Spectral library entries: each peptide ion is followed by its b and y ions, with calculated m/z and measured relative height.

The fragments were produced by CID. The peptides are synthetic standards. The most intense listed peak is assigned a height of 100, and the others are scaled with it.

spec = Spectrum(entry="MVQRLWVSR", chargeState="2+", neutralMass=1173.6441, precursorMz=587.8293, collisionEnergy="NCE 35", ions=[(175.119, 19, "y(1)"), (231.116, 11, "b(2)"), (258.142, 3, "b(4)++"), (262.151, 29, "y(2)"), (274.153, 1, "y(4)++"), (359.175, 9, "b(3)"), (361.219, 28, "y(3)"), (407.723, 6, "b(6)++"), (408.746, 11, "y(6)++"), (457.257, 7, "b(7)++"), (472.775, 12, "y(7)++"), (500.773, 6, "b(8)++"), (515.276, 49, "b(4)"), (522.309, 17, "y(8)++"), (547.299, 80, "y(4)"), (628.360, 24, "b(5)"), (660.383, 100, "y(5)"), (814.439, 54, "b(6)"), (816.484, 6, "y(6)"), (913.508, 86, "b(7)"), (944.542, 3, "y(7)"), (1000.540, 59, "b(8)"), (1043.611, 1, "y(8)")])

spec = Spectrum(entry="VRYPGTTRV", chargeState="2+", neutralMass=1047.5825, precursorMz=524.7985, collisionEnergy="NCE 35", ions=[(256.177, 4, "b(2)"), (274.187, 1, "y(2)"), (287.161, 1, "b(5)++"), (315.682, 1, "y(6)++"), (337.685, 1, "b(6)++"), (375.235, 1, "y(3)"), (388.208, 1, "b(7)++"), (397.214, 1, "y(7)++"), (419.240, 2, "b(3)"), (466.259, 9, "b(8)++"), (475.264, 100, "y(8)++"), (516.293, 4, "b(4)"), (533.304, 1, "y(5)"), (573.314, 1, "b(5)"), (630.357, 9, "y(6)"), (674.362, 1, "b(6)"), (775.410, 2, "b(7)"), (793.420, 9, "y(7)"), (949.521, 1, "y(8)")])

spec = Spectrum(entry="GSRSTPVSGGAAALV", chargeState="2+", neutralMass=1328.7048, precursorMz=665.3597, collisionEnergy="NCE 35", ions=[(231.170, 5, "y(2)"), (301.162, 1, "b(3)"), (302.207, 1, "y(3)"), (343.185, 1, "b(7)++"), (373.245, 2, "y(4)"), (388.194, 1, "b(4)"), (415.212, 2, "b(9)++"), (443.723, 1, "b(10)++"), (444.282, 1, "y(5)"), (479.241, 2, "b(11)++"), (489.242, 15, "b(5)"), (501.303, 3, "y(6)"), (514.760, 11, "b(12)++"), (550.278, 61, "b(13)++"), (558.325, 2, "y(7)"), (586.294, 1, "b(6)"), (593.333, 14, "y(13)++"), (606.820, 100, "b(14)++"), (636.849, 1, "y(14)++"), (645.357, 7, "y(8)"), (685.363, 16, "b(7)"), (744.425, 1, "y(9)"), (772.395, 7, "b(8)"), (829.416, 2, "b(9)"), (841.478, 14, "y(10)"), (886.438, 2, "b(10)"), (942.525, 1, "y(11)"), (957.475, 9, "b(11)"), (1028.512, 12, "b(12)"), (1029.557, 5, "y(12)"), (1099.549, 25, "b(13)"), (1185.659, 1, "y(13)"), (1212.633, 1, "b(14)")])

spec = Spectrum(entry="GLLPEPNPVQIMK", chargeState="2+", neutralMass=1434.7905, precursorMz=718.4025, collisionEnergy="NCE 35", ions=[(278.153, 1, "y(2)"), (284.197, 2, "b(3)"), (381.250, 1, "b(4)"), (391.237, 1, "y(3)"), (415.234, 1, "y(7)++"), (463.760, 4, "y(8)++"), (510.292, 2, "b(5)"), (519.296, 1, "y(4)"), (528.281, 1, "y(9)++"), (576.808, 100, "y(10)++"), (607.345, 1, "b(6)"), (618.364, 1, "y(5)"), (633.350, 10, "y(11)++"), (818.441, 1, "b(8)"), (829.460, 1, "y(7)"), (917.509, 1, "b(9)"), (926.513, 16, "y(8)"), (1045.568, 1, "b(10)"), (1055.555, 1, "y(9)"), (1152.608, 20, "y(10)"), (1158.652, 1, "b(11)"), (1265.692, 1, "y(11)"), (1289.692, 1, "b(12)")])

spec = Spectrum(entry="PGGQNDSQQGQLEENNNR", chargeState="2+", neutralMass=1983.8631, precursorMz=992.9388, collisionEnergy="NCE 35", ions=[(289.162, 2, "y(2)"), (340.162, 9, "b(4)"), (403.205, 13, "y(3)"), (454.204, 6, "b(5)"), (517.248, 36, "y(4)"), (537.252, 1, "y(9)++"), (569.231, 61, "b(6)"), (601.281, 2, "y(10)++"), (646.290, 60, "y(5)"), (656.263, 4, "b(7)"), (766.340, 9, "y(13)++"), (775.333, 65, "y(6)"), (784.322, 15, "b(8)"), (823.362, 1, "y(14)++"), (887.391, 1, "y(15)++"), (888.417, 68, "y(7)"), (912.381, 22, "b(9)"), (915.902, 9, "y(16)++"), (944.412, 6, "y(17)++"), (969.402, 4, "b(10)"), (1016.476, 12, "y(8)"), (1073.497, 100, "y(9)"), (1097.461, 20, "b(11)"), (1201.556, 42, "y(10)"), (1210.545, 20, "b(12)"), (1329.614, 19, "y(11)"), (1339.587, 26, "b(13)"), (1416.646, 92, "y(12)"), (1468.630, 14, "b(14)"), (1531.673, 12, "y(13)"), (1582.673, 5, "b(15)"), (1645.716, 8, "y(14)"), (1696.716, 3, "b(16)"), (1810.759, 4, "b(17)"), (1830.796, 1, "y(16)"), (1887.818, 1, "y(17)")])

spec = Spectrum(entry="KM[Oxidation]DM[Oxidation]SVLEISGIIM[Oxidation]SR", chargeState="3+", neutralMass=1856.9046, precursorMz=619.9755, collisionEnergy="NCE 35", ions=[(175.119, 1, "y(1)"), (196.086, 1, "b(3)++"), (261.639, 1, "y(4)++"), (262.151, 2, "y(2)"), (276.138, 1, "b(2)"), (313.120, 1, "b(5)++"), (318.181, 1, "y(5)++"), (390.208, 2, "y(7)++"), (391.165, 1, "b(3)"), (409.186, 7, "y(3)"), (419.196, 1, "b(7)++"), (446.750, 2, "y(8)++"), (483.717, 4, "b(8)++"), (511.271, 2, "y(9)++"), (522.270, 14, "y(4)"), (538.200, 1, "b(4)"), (540.259, 14, "b(9)++"), (567.813, 1, "y(10)++"), (583.775, 20, "b(10)++"), (612.286, 1, "b(11)++"), (625.232, 1, "b(5)"), (635.354, 100, "y(5)"), (668.828, 22, "b(12)++"), (692.376, 19, "y(6)"), (724.300, 1, "b(6)"), (725.370, 14, "b(13)++"), (734.381, 1, "y(13)++"), (779.408, 10, "y(7)"), (791.894, 1, "y(14)++"), (798.888, 11, "b(14)++"), (837.384, 1, "b(7)"), (865.412, 2, "y(15)++"), (892.492, 1, "y(8)"), (966.427, 3, "b(8)"), (1021.535, 2, "y(9)"), (1079.511, 1, "b(9)"), (1134.619, 1, "y(10)"), (1166.543, 1, "b(10)"), (1223.565, 1, "b(11)"), (1336.649, 1, "b(12)")])

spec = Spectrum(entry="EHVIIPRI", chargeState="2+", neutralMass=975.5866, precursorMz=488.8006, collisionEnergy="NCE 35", ions=[(240.134, 1, "b(4)++"), (267.109, 34, "b(2)"), (288.203, 2, "y(2)"), (306.216, 1, "y(5)++"), (345.203, 1, "b(6)++"), (366.177, 55, "b(3)"), (385.256, 62, "y(3)"), (423.253, 21, "b(7)++"), (424.279, 18, "y(7)++"), (498.340, 56, "y(4)"), (592.345, 8, "b(5)"), (611.424, 100, "y(5)"), (689.398, 1, "b(6)"), (710.492, 72, "y(6)"), (845.499, 3, "b(7)"), (847.551, 1, "y(7)")])